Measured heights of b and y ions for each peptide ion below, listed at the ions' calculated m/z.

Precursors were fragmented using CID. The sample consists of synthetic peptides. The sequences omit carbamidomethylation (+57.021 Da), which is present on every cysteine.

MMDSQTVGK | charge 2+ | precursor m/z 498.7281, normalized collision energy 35
204.134 0.06 <y2>
263.088 0.18 <b2>
303.203 0.03 <y3>
378.115 0.06 <b3>
404.250 0.05 <y4>
433.208 0.04 <y8^2+>
465.147 0.02 <b4>
532.309 0.03 <y5>
593.206 0.02 <b5>
619.341 0.11 <y6>
694.253 0.02 <b6>
734.368 1.00 <y7>
793.322 0.04 <b7>
850.343 0.02 <b8>
865.408 0.24 <y8>

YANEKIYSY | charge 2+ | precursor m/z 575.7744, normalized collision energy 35
182.081 0.36 <y1>
235.108 0.29 <b2>
269.113 0.62 <y2>
349.151 0.07 <b3>
360.190 0.01 <b6^2+>
432.177 0.24 <y3>
458.724 0.15 <y7^2+>
478.193 0.16 <b4>
485.237 0.34 <b8^2+>
494.243 0.04 <y8^2+>
545.261 0.09 <y4>
606.288 0.09 <b5>
673.356 0.28 <y5>
719.372 0.41 <b6>
802.398 0.17 <y6>
882.436 1.00 <b7>
916.441 0.92 <y7>
969.468 0.92 <b8>
987.478 0.15 <y8>

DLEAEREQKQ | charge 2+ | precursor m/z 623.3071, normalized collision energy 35
229.118 0.14 <b2>
275.171 0.07 <y2>
358.161 0.09 <b3>
403.230 0.09 <y3>
409.212 0.02 <y6^2+>
429.198 0.09 <b4>
444.730 0.23 <y7^2+>
486.225 0.06 <b8^2+>
509.252 0.55 <y8^2+>
532.273 0.04 <y4>
550.273 0.11 <b9^2+>
558.241 0.11 <b5>
565.794 1.00 <y9^2+>
688.374 0.19 <y5>
714.342 0.08 <b6>
817.416 0.16 <y6>
843.384 0.43 <b7>
888.453 0.24 <y7>
971.443 0.53 <b8>
1017.496 0.11 <y8>
1099.538 0.59 <b9>

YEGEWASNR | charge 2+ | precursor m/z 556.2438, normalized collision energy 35
289.162 0.04 <y2>
293.113 0.38 <b2>
350.135 0.05 <b3>
376.194 0.21 <y3>
447.231 0.29 <y4>
474.712 0.01 <y8^2+>
479.177 0.21 <b4>
633.310 0.47 <y5>
665.257 0.11 <b5>
736.294 0.08 <b6>
762.353 0.05 <y6>
819.374 1.00 <y7>
823.326 0.02 <b7>
948.417 0.04 <y8>

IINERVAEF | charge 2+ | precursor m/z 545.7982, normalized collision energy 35
166.086 0.14 <y1>
227.175 0.22 <b2>
295.129 0.12 <y2>
341.218 0.04 <b3>
366.166 0.06 <y3>
398.737 0.03 <b7^2+>
432.714 0.03 <y7^2+>
463.259 0.59 <b8^2+>
465.234 0.08 <y4>
470.261 0.03 <b4>
489.256 0.03 <y8^2+>
621.336 0.07 <y5>
626.362 0.14 <b5>
725.430 0.21 <b6>
750.378 0.09 <y6>
796.468 0.62 <b7>
864.421 1.00 <y7>
925.510 0.59 <b8>
977.505 0.04 <y8>